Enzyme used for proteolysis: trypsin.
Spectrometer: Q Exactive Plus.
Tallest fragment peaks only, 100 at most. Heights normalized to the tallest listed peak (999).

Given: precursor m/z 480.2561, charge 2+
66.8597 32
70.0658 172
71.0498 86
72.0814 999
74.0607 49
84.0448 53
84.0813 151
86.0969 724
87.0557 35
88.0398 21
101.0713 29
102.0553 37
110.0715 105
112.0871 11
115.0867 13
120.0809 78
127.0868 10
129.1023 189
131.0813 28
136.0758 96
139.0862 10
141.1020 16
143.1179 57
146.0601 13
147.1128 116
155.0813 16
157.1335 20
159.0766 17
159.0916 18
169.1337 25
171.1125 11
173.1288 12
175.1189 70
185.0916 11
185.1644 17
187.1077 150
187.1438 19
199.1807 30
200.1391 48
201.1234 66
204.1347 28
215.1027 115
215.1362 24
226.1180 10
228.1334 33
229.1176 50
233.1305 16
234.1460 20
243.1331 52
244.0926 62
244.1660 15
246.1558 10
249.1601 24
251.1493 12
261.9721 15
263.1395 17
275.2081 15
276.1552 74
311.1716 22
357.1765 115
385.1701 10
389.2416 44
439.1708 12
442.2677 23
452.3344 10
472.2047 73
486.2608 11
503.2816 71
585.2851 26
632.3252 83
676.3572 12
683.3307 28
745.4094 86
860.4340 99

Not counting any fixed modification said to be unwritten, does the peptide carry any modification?
None to report.

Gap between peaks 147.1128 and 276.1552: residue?
The observed gap, 129.0424, agrees with the residue mass of glutamate (E), 129.0426.

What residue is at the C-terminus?
Lysine, written K.

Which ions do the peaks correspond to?
72.0814 imm V, 84.0448 imm E-H2O, 84.0813 imm K-NH3, 86.0969 imm L/I, 87.0557 imm N, 88.0398 imm D, 102.0553 imm E, 129.1023 y1-H2O+, 147.1128 y1+, 187.1077 a2+, 200.1391 NI-CO internal, 201.1234 DI-CO internal, 215.1027 b2+, 228.1334 NI internal, 229.1176 DI internal, 243.1331 IE internal, 244.0926 EN internal, 276.1552 y2+, 357.1765 IEN internal, 389.2416 y3+, 472.2047 DIEN internal, 486.2608 y4-NH3+, 503.2816 y4+, 632.3252 y5+, 745.4094 y6+, 860.4340 y7+

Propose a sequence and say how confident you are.
VDIENIEK [very strong]

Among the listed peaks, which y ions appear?
y1, y2, y3, y4, y5, y6 and y7.